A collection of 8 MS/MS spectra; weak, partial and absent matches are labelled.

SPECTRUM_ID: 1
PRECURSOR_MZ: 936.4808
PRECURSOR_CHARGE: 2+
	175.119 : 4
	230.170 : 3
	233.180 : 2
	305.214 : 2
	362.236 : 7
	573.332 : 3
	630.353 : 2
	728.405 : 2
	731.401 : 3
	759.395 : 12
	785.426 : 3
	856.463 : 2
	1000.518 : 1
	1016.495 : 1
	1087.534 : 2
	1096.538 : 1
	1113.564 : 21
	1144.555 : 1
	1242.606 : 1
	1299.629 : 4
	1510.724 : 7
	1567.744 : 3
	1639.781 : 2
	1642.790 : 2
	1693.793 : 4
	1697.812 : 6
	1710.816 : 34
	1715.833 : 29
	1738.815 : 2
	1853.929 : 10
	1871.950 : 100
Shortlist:
1. [+304.2071]-GPNGEP[+15.9949]GSAGPSGAAGLR (confidence 75%)
2. something else (confidence 25%)
Peak assignments: {"175.119": "y1", "728.405": "y8", "785.426": "y9", "856.463": "y10", "1000.518": "y12", "1113.564": "y13", "1242.606": "y14", "1299.629": "y15", "1510.724": "y17", "362.236": "b1", "573.332": "b3", "630.353": "b4", "759.395": "b5", "1016.495": "b8", "1087.534": "b9", "1144.555": "b10", "1096.538": "y13-NH3", "731.401": "a5", "1871.950": "prec", "305.214": "whole tag"}

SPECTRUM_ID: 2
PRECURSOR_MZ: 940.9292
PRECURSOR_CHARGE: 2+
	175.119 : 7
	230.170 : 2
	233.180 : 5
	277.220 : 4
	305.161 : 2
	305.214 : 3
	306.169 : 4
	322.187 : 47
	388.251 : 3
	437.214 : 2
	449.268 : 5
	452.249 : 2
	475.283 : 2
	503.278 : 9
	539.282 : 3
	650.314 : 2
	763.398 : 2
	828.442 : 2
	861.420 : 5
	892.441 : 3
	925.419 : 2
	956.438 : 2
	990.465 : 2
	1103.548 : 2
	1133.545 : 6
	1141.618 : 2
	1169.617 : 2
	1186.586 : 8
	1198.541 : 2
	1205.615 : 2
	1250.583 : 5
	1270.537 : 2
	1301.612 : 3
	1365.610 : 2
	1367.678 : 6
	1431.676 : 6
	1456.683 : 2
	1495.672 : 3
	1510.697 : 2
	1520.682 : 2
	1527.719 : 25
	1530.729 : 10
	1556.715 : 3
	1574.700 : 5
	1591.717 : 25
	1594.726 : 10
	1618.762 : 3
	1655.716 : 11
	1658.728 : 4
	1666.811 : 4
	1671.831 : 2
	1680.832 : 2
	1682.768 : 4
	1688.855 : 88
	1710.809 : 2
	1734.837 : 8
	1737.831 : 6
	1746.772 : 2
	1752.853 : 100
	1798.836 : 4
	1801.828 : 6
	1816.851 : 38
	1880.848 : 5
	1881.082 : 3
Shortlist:
1. [+304.2071]-M[+31.9898]DMLENQVM[+15.9949]DFR (confidence 25%)
2. [+304.2071]-MDM[+31.9898]LENQVM[+15.9949]DFR (confidence 15%)
3. something else (confidence 60%)
These differ only in where the modification sits.
Peak assignments (best match): {"175.119": "y1", "322.187": "y2", "437.214": "y3", "925.419": "y7", "956.438": "b5", "1198.541": "b7", "305.161": "y2-NH3", "861.420": "y7-CH4SO", "990.465": "y8-CH4SO", "1103.548": "y9-CH4SO", "1495.672": "b10-CH4SO", "1880.848": "prec", "305.214": "whole tag"}

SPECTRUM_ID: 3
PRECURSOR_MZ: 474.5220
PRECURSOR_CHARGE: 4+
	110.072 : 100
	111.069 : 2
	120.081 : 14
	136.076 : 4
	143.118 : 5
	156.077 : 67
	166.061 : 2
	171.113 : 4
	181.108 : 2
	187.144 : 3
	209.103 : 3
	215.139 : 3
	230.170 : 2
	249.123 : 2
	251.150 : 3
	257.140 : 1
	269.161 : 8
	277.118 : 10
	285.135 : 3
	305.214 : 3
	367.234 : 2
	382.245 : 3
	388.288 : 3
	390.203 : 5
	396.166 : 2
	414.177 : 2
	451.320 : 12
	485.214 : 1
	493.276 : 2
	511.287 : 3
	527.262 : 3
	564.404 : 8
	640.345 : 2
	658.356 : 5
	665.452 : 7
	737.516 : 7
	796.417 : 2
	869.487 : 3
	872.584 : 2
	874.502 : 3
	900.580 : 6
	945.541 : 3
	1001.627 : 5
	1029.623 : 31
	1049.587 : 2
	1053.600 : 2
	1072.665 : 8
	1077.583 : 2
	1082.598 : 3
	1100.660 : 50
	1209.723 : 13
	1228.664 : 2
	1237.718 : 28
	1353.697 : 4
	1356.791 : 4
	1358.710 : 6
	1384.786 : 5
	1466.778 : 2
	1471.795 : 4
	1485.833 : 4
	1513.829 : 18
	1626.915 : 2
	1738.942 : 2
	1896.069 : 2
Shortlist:
1. [+304.2071]-K[+304.2071]YEAHFELLH (confidence 99%)
Mods: a TMTpro tag on the N-terminus and a TMTpro tag on K1 | Theoretical neutral mass: 1894.0598 Da | Precursor mass error: -0.5 ppm | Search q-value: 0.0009
Peak assignments: {"156.077": "y1", "269.161": "y2", "382.245": "y3", "511.287": "y4", "658.356": "y5", "737.516": "b1", "900.580": "b2", "1029.623": "b3", "1100.660": "b4", "1237.718": "b5", "1384.786": "b6", "1513.829": "b7", "1626.915": "b8", "251.150": "y2-H2O", "493.276": "y4-H2O", "640.345": "y5-H2O", "872.584": "a2", "1001.627": "a3", "1072.665": "a4", "1209.723": "a5", "1356.791": "a6", "1485.833": "a7", "181.108": "int AH-CO", "209.103": "int AH", "249.123": "int FE-CO", "257.140": "int HF-CO", "277.118": "int FE", "285.135": "int HF", "390.203": "int FEL", "396.166": "int HFE-H2O", "414.177": "int HFE", "485.214": "int EAHF", "527.262": "int HFEL", "110.072": "Imm-H", "120.081": "Imm-F", "136.076": "Imm-Y", "305.214": "whole tag"}

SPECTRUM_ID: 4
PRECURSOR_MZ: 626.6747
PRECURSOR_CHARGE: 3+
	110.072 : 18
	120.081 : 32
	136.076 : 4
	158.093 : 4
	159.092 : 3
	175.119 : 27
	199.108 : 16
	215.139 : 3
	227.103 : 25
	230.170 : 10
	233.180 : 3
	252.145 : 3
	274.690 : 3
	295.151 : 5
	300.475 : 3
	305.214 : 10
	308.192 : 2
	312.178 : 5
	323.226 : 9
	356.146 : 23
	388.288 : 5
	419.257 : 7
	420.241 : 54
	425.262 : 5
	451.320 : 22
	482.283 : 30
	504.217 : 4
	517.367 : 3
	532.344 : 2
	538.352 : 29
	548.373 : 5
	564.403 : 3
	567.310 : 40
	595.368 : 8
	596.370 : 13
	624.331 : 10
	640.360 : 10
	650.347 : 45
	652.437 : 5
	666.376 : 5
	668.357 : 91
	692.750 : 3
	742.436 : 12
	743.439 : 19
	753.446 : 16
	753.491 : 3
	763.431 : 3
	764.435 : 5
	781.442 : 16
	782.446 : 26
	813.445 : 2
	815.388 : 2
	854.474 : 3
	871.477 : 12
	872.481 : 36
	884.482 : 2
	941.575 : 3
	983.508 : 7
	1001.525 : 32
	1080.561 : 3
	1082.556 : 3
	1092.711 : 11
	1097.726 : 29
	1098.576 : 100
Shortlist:
1. [+304.2071]-N[+0.9840]FTIPEEFLGIHR (confidence 98%)
Mods: a TMTpro tag on the N-terminus and deamidation on N1 | Theoretical neutral mass: 1877.0008 Da | Precursor mass error: +0.8 ppm | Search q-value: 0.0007
Peak assignments: {"175.119": "y1", "312.178": "y2", "425.262": "y3", "482.283": "y4", "595.368": "y5", "742.436": "y6", "871.477": "y7", "420.241": "b1", "567.310": "b2", "668.357": "b3", "781.442": "b4", "158.093": "y1-NH3", "295.151": "y2-NH3", "650.347": "b3-H2O", "763.431": "b4-H2O", "640.360": "a3", "753.446": "a4", "199.108": "int PE-CO", "215.139": "int TI", "227.103": "int PE", "356.146": "int PEE", "110.072": "Imm-H", "120.081": "Imm-F", "305.214": "whole tag"}

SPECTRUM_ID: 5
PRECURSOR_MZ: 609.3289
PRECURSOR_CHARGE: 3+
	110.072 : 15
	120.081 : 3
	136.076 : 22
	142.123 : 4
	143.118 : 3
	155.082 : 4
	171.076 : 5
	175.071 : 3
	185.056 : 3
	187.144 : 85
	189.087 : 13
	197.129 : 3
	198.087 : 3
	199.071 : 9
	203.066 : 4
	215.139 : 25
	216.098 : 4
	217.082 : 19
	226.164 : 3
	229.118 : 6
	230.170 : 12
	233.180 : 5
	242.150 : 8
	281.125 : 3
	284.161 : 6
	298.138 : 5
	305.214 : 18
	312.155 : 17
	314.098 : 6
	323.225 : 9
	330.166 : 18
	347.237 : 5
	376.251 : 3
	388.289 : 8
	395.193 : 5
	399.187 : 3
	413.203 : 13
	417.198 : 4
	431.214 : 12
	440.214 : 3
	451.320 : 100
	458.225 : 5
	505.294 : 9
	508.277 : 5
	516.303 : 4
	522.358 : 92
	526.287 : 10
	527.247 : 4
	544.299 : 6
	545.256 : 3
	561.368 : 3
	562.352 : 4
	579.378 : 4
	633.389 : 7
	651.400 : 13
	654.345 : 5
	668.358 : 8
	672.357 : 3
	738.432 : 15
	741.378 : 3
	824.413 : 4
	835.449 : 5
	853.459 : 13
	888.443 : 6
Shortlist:
1. TIDTLQSTLDSEAK[+304.2071] (confidence 99%)
Mods: a TMTpro tag on K14 | Theoretical neutral mass: 1824.9641 Da | Precursor mass error: +0.4 ppm | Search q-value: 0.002
Peak assignments: {"451.320": "y1", "226.164": "y1++", "522.358": "y2", "651.400": "y3", "738.432": "y4", "853.459": "y5", "215.139": "b2", "330.166": "b3", "431.214": "b4", "544.299": "b5", "672.357": "b6", "633.389": "y3-H2O", "835.449": "y5-H2O", "197.129": "b2-H2O", "312.155": "b3-H2O", "413.203": "b4-H2O", "526.287": "b5-H2O", "654.345": "b6-H2O", "741.378": "b7-H2O", "187.144": "a2", "516.303": "a5", "171.076": "int ST-H2O", "175.071": "int DS-CO", "185.056": "int DS-H2O", "189.087": "int ST", "198.087": "int QS-H2O", "199.071": "int DT-H2O", "203.066": "int DS", "216.098": "int QS", "217.082": "int DT", "229.118": "int ID", "242.150": "int LQ", "417.198": "int STLD", "458.225": "int DTLQ", "305.214": "whole tag"}

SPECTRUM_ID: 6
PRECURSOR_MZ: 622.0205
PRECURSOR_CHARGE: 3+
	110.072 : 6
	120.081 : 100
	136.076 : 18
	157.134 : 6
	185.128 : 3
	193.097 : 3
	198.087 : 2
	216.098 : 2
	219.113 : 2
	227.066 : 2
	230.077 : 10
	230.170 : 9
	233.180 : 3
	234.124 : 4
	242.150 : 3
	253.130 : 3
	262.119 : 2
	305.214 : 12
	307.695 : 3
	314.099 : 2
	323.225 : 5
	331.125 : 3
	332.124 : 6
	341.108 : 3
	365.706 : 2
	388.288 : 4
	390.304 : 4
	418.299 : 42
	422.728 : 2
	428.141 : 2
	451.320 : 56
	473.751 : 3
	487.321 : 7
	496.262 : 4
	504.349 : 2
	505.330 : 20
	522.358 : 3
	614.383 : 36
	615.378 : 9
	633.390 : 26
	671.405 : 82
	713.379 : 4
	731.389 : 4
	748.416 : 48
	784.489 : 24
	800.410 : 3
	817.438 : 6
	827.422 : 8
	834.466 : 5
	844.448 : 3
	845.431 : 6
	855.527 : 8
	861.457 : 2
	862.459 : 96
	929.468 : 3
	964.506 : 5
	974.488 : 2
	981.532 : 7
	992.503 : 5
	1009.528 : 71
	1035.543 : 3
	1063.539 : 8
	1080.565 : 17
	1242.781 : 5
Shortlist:
1. [+304.2071]-LSQN[+0.9840]NFALGYK[+304.2071] (confidence 99%)
Mods: a TMTpro tag on the N-terminus, deamidation on N4 and a TMTpro tag on K11 | Theoretical neutral mass: 1863.0387 Da | Precursor mass error: +0.5 ppm | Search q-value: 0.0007
Peak assignments: {"451.320": "y1", "614.383": "y2", "307.695": "y2++", "671.405": "y3", "784.489": "y4", "855.527": "y5", "418.299": "b1", "505.330": "b2", "633.390": "b3", "748.416": "b4", "862.459": "b5", "1009.528": "b6", "1080.565": "b7", "487.321": "b2-H2O", "615.378": "b3-H2O", "731.389": "b4-NH3", "844.448": "b5-H2O", "845.431": "b5-NH3", "992.503": "b6-NH3", "1063.539": "b7-NH3", "390.304": "a1", "834.466": "a5", "981.532": "a6", "157.134": "int AL-CO", "185.128": "int AL", "198.087": "int SQ-H2O", "216.098": "int SQ", "219.113": "int FA", "230.077": "int N[+0.9840]N", "234.124": "int NF-CO", "242.150": "int ALG", "262.119": "int NF", "331.125": "int SQN[+0.9840]", "120.081": "Imm-F", "136.076": "Imm-Y", "305.214": "whole tag"}

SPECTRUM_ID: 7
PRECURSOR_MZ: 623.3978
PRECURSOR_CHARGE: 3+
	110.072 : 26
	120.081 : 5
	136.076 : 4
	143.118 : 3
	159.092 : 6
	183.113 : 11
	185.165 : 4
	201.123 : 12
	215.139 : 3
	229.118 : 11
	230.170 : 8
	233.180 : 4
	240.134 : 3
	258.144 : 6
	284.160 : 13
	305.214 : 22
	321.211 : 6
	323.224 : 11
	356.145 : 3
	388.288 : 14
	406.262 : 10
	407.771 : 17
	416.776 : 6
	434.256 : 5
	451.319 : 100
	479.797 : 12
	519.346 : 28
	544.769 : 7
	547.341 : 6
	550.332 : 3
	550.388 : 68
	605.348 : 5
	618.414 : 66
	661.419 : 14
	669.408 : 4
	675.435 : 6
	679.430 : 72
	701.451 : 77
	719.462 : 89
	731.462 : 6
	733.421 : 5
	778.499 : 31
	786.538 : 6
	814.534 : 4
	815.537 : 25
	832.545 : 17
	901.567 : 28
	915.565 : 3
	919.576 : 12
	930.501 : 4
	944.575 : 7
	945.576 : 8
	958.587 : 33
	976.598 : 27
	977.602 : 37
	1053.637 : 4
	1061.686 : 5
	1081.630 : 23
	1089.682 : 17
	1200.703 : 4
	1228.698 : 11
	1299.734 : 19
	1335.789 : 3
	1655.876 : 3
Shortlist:
1. [+304.2071]-TIVTLSGLVEVK[+304.2071] at M+1 (confidence 99%)
Mods: a TMTpro tag on the N-terminus and a TMTpro tag on K12 | Theoretical neutral mass: 1866.1687 Da | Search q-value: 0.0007
Peak assignments: {"451.319": "y1", "550.388": "y2", "679.430": "y3", "778.499": "y4", "731.462": "y11++", "406.262": "b1", "519.346": "b2", "618.414": "b3", "719.462": "b4", "832.545": "b5", "919.576": "b6", "976.598": "b7", "1089.682": "b8", "661.419": "y3-H2O", "701.451": "b4-H2O", "814.534": "b5-H2O", "901.567": "b6-H2O", "958.587": "b7-H2O", "1061.686": "a8", "183.113": "int VT-H2O", "201.123": "int VT", "215.139": "int TL", "229.118": "int VE", "240.134": "int LSG-H2O", "258.144": "int LSG", "305.214": "whole tag", "815.537": "b5-H2O isotope", "977.602": "b7 isotope"}

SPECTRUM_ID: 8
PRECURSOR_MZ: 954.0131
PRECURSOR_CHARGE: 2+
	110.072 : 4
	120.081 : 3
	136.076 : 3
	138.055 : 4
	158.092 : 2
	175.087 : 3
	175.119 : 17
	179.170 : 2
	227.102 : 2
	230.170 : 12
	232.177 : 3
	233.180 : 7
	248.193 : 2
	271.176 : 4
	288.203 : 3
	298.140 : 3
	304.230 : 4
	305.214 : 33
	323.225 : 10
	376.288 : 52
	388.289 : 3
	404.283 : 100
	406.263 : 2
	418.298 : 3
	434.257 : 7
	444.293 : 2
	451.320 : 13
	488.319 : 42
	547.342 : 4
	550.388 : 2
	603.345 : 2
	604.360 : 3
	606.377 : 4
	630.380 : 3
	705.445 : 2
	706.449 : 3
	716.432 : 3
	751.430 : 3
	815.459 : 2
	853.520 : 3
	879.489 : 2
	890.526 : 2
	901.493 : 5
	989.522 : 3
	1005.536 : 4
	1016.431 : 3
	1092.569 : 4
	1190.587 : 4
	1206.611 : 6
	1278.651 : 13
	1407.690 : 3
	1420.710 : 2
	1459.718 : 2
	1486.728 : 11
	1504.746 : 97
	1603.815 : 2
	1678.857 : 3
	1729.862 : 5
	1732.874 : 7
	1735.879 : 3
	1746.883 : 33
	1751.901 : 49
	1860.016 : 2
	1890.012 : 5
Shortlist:
1. [+304.2071]-VPEANSSW[+15.9949]LDTVIR (confidence 75%)
2. something else (confidence 25%)
Peak assignments: {"175.119": "y1", "288.203": "y2", "488.319": "y4", "603.345": "y5", "716.432": "y6", "1005.536": "y8", "1092.569": "y9", "1206.611": "y10", "404.283": "b1", "630.380": "b3", "815.459": "b5", "989.522": "b7", "158.092": "y1-NH3", "271.176": "y2-NH3", "1486.728": "y13-NH3", "376.288": "a1", "227.102": "int PE", "298.140": "int PEA", "305.214": "whole tag"}

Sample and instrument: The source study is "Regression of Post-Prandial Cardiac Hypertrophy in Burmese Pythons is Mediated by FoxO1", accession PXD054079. The sample was prepared from Python bivittatus. Digestion: trypsin. Acquisition instrument: Q Exactive HF-X. Where isotope peaks gave a fragment's charge, it was converted to its singly charged m/z.